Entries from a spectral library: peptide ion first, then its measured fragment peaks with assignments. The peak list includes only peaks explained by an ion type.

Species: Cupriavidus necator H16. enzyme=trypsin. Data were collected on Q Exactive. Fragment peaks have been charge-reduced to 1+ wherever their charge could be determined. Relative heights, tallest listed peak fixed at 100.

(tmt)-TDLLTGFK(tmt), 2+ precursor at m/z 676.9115
120.0818	23	F immonium
230.1718	66	cleaved tag
303.2249	3	a1
331.2197	6	b1
376.2781	29	y1
446.2473	32	b2
523.3465	4	y2
531.3381	3	a3
559.3307	17	b3
580.3687	11	y3
672.4152	12	b4
681.4156	16	y4
773.4646	5	b5
794.5003	7	y5
830.4863	4	b6
907.5847	9	y6
977.5538	4	b7
1022.6115	4	y7
1352.8256	100	prec
How sure: very high, 99%

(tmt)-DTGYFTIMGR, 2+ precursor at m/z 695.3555
104.0540	9	M immonium
112.0881	8	R-NH3 immonium
120.0819	18	F immonium
136.0766	11	Y immonium
158.0936	10	y1-NH3
175.1202	34	y1
215.1152	7	y2-NH3
230.1718	48	cleaved tag
232.1419	5	y2
345.1994	15	b1
346.1568	7	y3-NH3
363.1831	3	y3
418.2522	3	a2
446.2466	4	b2
476.2675	3	y4
503.2683	7	b3
577.3154	3	y5
638.3367	6	a4
666.3324	18	b4
724.3837	3	y6
785.4047	3	a5
813.4006	13	b5
870.4175	3	y7-NH3
886.4556	3	a6
896.4396	15	b6-H2O
914.4494	19	b6
944.4683	5	y8
1009.5210	3	b7-H2O
1027.5319	7	b7
1045.5168	23	y9
1389.7079	100	prec
How sure: very high, 99%

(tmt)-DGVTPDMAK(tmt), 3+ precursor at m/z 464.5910
104.0537	26	M immonium
230.1712	100	cleaved tag
345.1986	15	b1
376.2771	91	y1
402.2200	37	b2
447.3142	67	y2
473.2936	39	a3
501.2886	61	b3
574.3412	11	a4
578.3546	34	y3
584.3239	16	b4-H2O
602.3344	47	b4
693.3813	27	y4
790.4341	13	y5
814.4150	33	b6
How sure: very high, 99%